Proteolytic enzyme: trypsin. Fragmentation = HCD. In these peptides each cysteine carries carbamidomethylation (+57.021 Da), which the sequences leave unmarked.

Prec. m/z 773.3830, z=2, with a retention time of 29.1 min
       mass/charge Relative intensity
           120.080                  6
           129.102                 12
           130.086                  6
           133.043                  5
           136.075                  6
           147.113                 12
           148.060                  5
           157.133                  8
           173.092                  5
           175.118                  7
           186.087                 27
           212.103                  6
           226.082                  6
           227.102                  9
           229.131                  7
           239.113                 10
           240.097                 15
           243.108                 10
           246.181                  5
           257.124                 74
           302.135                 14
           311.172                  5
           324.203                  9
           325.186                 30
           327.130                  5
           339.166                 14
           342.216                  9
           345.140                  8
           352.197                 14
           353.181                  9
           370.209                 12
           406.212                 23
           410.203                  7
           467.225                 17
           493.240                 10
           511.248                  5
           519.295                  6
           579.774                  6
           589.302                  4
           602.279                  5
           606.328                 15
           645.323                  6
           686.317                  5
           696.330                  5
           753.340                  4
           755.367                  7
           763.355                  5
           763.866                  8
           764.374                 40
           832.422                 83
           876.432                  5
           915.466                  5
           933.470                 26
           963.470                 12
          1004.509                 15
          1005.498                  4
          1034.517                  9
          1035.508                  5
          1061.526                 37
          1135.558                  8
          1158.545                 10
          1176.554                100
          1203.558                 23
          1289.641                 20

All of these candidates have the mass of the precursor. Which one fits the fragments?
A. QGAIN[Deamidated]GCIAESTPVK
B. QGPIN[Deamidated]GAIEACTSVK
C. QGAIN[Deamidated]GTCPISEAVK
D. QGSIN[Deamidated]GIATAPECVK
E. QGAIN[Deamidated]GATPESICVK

E, QGAIN[Deamidated]GATPESICVK. b and y ions matched to peaks: 10 for A, 5 for B, 10 for C, 4 for D and 15 for E.

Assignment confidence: 99%
Explained peaks:
| m/z | ion |
|---|---|
| 129.102 | y1-18 |
| 130.086 | y1-17 |
| 133.043 | imm(C(cam)) |
| 147.113 | y1 |
| 173.092 | AT internal |
| 186.087 | b2 |
| 227.102 | PE internal |
| 229.131 | a3 |
| 239.113 | b3-18 |
| 240.097 | b3-17 |
| 246.181 | y2 |
| 257.124 | b3 |
| 342.216 | a4 |
| 345.140 | N[Deamidated]GAT internal |
| 352.197 | b4-18 |
| 353.181 | b4-17 |
| 370.209 | b4 |
| 406.212 | y3 |
| 467.225 | b5-18 |
| 519.295 | y4 |
| 579.774 | y11-18^2 |
| 589.302 | y5-17 |
| 606.328 | y5 |
| 645.323 | y12^2 |
| 686.317 | PESICV internal |
| 696.330 | b8-18 |
| 764.374 | p-18^2 |
| 832.422 | y7 |
| 915.466 | y8-18 |
| 933.470 | y8 |
| 1004.509 | y9 |
| 1061.526 | y10 |
| 1158.545 | y11-18 |
| 1176.554 | y11 |
| 1289.641 | y12 |